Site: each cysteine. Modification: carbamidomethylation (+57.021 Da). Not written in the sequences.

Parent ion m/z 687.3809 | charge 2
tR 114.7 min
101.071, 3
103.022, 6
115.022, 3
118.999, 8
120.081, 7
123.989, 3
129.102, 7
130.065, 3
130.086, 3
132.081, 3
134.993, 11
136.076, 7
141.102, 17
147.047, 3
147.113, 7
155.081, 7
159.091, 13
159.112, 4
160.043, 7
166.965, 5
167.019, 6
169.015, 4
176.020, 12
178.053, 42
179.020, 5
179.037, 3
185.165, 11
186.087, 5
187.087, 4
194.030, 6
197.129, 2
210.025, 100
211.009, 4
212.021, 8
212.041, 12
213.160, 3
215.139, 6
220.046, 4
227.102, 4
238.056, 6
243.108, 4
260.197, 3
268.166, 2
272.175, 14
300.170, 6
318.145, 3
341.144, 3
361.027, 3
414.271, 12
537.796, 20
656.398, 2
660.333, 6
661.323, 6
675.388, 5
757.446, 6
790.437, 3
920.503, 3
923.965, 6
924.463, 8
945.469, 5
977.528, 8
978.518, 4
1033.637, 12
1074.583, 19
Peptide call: IWPGYTELPAVK - 0.90
Molecular formula: C67H100N14O17
Calculated monoisotopic mass: 1372.7391 Da
Mass error: +5.9 ppm
Matched intensity: 26%
Protein match: Serine/threonine-protein kinase PITSLRE (Pitslre, Q9VPC0)
Measured neutral mass: 1372.747 Da
Peak assignments:
101.071, 3 [n/a]
103.022, 6 [n/a]
115.022, 3 [n/a]
118.999, 8 [n/a]
120.081, 7 [n/a]
123.989, 3 [n/a]
129.102, 7 [y1-18]
130.065, 3 [n/a]
130.086, 3 [y1-17]
132.081, 3 [n/a]
134.993, 11 [n/a]
136.076, 7 [immonium Y]
141.102, 17 [n/a]
147.047, 3 [n/a]
147.113, 7 [y1]
155.081, 7 [n/a]
159.091, 13 [immonium W]
159.112, 4 [n/a]
160.043, 7 [n/a]
166.965, 5 [n/a]
167.019, 6 [n/a]
169.015, 4 [n/a]
176.020, 12 [n/a]
178.053, 42 [n/a]
179.020, 5 [n/a]
179.037, 3 [n/a]
185.165, 11 [n/a]
186.087, 5 [n/a]
187.087, 4 [n/a]
194.030, 6 [n/a]
197.129, 2 [n/a]
210.025, 100 [n/a]
211.009, 4 [n/a]
212.021, 8 [n/a]
212.041, 12 [n/a]
213.160, 3 [n/a]
215.139, 6 [n/a]
220.046, 4 [n/a]
227.102, 4 [n/a]
238.056, 6 [n/a]
243.108, 4 [n/a]
260.197, 3 [n/a]
268.166, 2 [internal-PAV]
272.175, 14 [a2]
300.170, 6 [b2]
318.145, 3 [internal-PGY]
341.144, 3 [n/a]
361.027, 3 [n/a]
414.271, 12 [y4]
537.796, 20 [y10^2+]
656.398, 2 [y6]
660.333, 6 [n/a]
661.323, 6 [internal-PGYTEL]
675.388, 5 [n/a]
757.446, 6 [y7]
790.437, 3 [n/a]
920.503, 3 [y8]
923.965, 6 [n/a]
924.463, 8 [n/a]
945.469, 5 [n/a]
977.528, 8 [y9]
978.518, 4 [n/a]
1033.637, 12 [n/a]
1074.583, 19 [y10]

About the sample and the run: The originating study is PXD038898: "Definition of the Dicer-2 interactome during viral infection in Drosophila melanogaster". The sample was obtained from Drosophila melanogaster. Experimental condition: material: whole adult flies; extract: anti-GFP immunoprecipitate. Enzyme used for proteolysis: trypsin. Measured on Q Exactive.